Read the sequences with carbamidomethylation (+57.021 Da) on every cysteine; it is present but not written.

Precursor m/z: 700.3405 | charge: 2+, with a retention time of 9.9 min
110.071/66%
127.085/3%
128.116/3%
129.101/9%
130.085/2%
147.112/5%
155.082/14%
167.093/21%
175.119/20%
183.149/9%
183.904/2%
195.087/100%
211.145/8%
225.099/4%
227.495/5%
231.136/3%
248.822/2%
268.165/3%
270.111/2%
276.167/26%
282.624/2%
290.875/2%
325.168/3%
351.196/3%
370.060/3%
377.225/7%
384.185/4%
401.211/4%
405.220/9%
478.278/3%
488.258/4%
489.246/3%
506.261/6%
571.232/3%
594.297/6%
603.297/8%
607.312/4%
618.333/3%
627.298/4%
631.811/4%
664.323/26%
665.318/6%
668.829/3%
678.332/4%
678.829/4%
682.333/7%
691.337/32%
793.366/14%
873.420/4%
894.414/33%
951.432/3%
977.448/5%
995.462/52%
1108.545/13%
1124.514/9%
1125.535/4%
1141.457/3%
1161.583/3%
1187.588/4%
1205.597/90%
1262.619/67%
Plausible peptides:
#1 HGPLTTEGTTETR, high
Modified residues: none
Molecular formula: C57H94N18O23
Mass error: -5.3 ppm
Matched intensity: 85%
Bond coverage: 11 of 12
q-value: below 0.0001
Measured neutral mass: 1398.666 Da
Annotation:
mz,ion
195.087,b2
1205.597,y11
1262.619,y12
110.071,imm. H
995.462,b10
894.414,y8
691.337,prec-H2O^2
276.167,y2
664.323,y6
167.093,a2
175.119,y1
793.366,y7
155.082,internal GP
1108.545,y10
183.149,internal PL-CO
1124.514,b11
405.220,b4
603.297,y11^2
211.145,internal PL
506.261,y4
594.297,y11-H2O^2
977.448,y9-H2O
488.258,b5-H2O
1187.588,y11-H2O
631.811,y12^2
607.312,b6
489.246,b10-H2O^2
268.165,internal GPL
127.085,internal GP-CO

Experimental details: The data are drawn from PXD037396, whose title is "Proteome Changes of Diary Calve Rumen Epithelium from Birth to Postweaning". The sample comes from Bos taurus. Sample conditions: strain: Holstein; material: rumen epithelium. The digestion used trypsin. Fragmentation: HCD; instrument: Q Exactive HF.